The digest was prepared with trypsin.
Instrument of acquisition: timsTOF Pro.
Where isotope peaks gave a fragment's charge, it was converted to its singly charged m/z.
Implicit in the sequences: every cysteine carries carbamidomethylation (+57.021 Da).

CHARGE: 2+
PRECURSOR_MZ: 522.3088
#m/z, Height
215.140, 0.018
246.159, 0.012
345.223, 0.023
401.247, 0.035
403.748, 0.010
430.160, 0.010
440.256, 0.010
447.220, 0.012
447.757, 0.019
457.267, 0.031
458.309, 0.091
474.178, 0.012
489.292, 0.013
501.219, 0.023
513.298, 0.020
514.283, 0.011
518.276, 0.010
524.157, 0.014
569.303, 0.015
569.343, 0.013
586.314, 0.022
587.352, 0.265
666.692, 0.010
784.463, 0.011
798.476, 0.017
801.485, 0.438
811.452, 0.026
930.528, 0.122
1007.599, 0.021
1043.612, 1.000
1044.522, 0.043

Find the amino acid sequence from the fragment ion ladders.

Precursor neutral mass is 1042.603 Da (m/z 522.3088, charge state 2+).

y series, C-terminal residue first, counted from water plus a proton (19.018):
y2 246.159: +227.141 = perhaps A + R, or L/I + N, or Q + V (order unknown)
y3 345.223: +99.064 = V
y4 458.309: +113.086 = L/I
y5 587.352: +129.043 = E
y 801.485: +214.133 = perhaps L/I + T (order unknown)
y 930.528: +129.043 = E
Beyond the last y ion, up to the whole peptide (MH+): 113.08 = L/I

b ladder, read from the N-terminal end, beginning with a proton (1.007):
b 457.267: +456.260 = an unread stretch
b 586.314: +129.047 = E

That gives LE<gap 214.133>ELV<gap 227.141>; these steps do not settle the rest. Each L may be isoleucine.

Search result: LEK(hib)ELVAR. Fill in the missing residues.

K(hib) accounts for the 214.133 gap (calc. 214.132).
AR accounts for the 227.141 gap (calc. 227.138).
The peptide's calculated mass is 1042.602 Da.

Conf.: very likely, 90%
Ion assignments: [(215.140, "a2"), (246.159, "y2"), (345.223, "y3"), (401.247, "y6^2"), (457.267, "b3"), (458.309, "y4"), (569.343, "y5-18"), (586.314, "b4"), (587.352, "y5"), (784.463, "y6-17"), (801.485, "y6"), (930.528, "y7"), (1043.612, "p")]